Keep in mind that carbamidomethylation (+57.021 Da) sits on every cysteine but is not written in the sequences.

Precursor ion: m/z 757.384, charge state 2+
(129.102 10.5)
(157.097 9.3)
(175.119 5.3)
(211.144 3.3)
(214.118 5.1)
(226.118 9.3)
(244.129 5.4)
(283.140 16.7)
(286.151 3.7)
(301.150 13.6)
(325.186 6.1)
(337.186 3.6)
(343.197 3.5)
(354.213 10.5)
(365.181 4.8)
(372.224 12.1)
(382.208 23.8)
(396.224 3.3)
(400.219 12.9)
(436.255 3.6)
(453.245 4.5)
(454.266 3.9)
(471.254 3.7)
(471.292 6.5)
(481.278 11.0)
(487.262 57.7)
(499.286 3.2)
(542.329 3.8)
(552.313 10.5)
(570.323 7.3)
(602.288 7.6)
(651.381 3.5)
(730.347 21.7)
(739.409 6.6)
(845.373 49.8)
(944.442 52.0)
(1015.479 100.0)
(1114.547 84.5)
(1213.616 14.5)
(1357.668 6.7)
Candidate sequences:
* GVGSVVAVDQDPNTR (0.99)
Modifications: none
Theoretical neutral mass: 1512.7532 Da
Share of listed intensity explained: 91%
Measured neutral mass: 1512.753 Da
Order not shown by the fragments: G1-V2, P12-T14
Peak labels: a2 at 129.102, b2 at 157.097, y1 at 175.119, b3 at 214.118, internal-VGS-H2O at 226.118, internal-VGS at 244.129, b4-H2O at 283.140, b4 at 301.150, internal-VGSV at 343.197, a5 at 372.224, b5-H2O at 382.208, b5 at 400.219, a6 at 471.292, b6-H2O at 481.278, y4 at 487.262, b6 at 499.286, a7 at 542.329, b7-H2O at 552.313, b7 at 570.323, y5 at 602.288, b8-H2O at 651.381, y6 at 730.347, y7 at 845.373, y8 at 944.442, y9 at 1015.479, y10 at 1114.547, y11 at 1213.616, y13 at 1357.668

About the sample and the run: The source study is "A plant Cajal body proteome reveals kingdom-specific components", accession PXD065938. The sample was obtained from Nicotiana benthamiana. Conditions of this sample: material: leaf nuclear fractions and isolated Cajal bodies; extract: fluorescence-activated sorted nuclei and particles, crosslink reversed; method: label-free, Orbitrap Exploris 480, top20 HCD; pooled peak list. Proteins were proteolysed with trypsin. Where isotope peaks gave a fragment's charge, it was converted to its singly charged m/z.